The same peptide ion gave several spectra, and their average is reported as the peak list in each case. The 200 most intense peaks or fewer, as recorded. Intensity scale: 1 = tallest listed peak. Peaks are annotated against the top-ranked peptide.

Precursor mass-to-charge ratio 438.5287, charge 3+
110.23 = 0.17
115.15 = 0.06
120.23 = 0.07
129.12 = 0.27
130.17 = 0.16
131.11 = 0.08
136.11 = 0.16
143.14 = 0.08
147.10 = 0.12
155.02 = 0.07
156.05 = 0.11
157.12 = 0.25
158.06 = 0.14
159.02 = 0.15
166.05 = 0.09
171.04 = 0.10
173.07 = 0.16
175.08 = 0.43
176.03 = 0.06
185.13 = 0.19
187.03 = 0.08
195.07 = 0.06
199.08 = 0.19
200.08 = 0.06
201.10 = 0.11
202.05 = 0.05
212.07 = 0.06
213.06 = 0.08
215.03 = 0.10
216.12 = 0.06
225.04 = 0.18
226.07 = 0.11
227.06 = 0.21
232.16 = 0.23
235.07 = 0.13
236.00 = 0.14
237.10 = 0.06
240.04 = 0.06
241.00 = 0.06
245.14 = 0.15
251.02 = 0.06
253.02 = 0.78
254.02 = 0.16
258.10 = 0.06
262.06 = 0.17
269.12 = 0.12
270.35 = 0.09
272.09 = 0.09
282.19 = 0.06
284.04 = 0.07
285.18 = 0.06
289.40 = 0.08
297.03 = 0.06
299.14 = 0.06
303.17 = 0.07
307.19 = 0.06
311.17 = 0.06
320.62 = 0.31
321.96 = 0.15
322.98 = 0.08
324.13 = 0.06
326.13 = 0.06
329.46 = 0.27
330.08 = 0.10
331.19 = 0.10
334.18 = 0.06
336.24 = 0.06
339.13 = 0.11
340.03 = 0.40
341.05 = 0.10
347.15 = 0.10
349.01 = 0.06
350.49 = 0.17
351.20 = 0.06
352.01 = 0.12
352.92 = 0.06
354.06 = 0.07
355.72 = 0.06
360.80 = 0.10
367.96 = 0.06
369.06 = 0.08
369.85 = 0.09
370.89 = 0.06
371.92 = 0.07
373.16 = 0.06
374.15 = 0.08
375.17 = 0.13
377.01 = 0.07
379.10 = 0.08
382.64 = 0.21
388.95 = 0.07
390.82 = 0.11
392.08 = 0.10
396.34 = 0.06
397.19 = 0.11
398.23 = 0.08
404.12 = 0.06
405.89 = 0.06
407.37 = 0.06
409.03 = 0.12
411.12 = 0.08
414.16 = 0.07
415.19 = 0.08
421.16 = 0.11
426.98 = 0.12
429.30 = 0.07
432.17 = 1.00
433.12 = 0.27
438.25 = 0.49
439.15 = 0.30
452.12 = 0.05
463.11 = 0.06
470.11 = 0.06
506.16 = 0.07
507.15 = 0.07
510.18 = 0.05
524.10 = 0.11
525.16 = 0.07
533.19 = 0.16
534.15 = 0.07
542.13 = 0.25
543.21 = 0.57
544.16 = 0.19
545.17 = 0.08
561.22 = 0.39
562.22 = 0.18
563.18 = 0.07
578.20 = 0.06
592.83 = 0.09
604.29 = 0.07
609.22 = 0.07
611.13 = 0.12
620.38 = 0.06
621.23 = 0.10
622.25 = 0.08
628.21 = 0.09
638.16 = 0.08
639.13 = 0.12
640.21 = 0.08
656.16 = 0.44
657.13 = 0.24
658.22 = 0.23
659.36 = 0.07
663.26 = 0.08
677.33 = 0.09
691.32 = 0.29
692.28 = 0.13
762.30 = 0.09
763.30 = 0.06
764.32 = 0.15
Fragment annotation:
y1 175.08
y2 262.06
y3 375.17
y4 432.17
y5 561.22
b2 253.02
b3 340.03
b5 542.13
b6 656.16
y4-H2O 414.16
y5-H2O 543.21
b5-H2O 524.10
a2 225.04
y4 13C 433.12
y5 13C 562.22
b6 13C 657.13
First choice: DHSSDNPEGLSR (0.99)
Elemental formula: C51H80N18O23
Theoretical neutral mass: 1312.5644 Da
Cleavages seen: 9 of 11

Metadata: The material is from Zea mays. How were the ions fragmented? By HCD. MS2 resolution: low (0.5 m/z tolerance).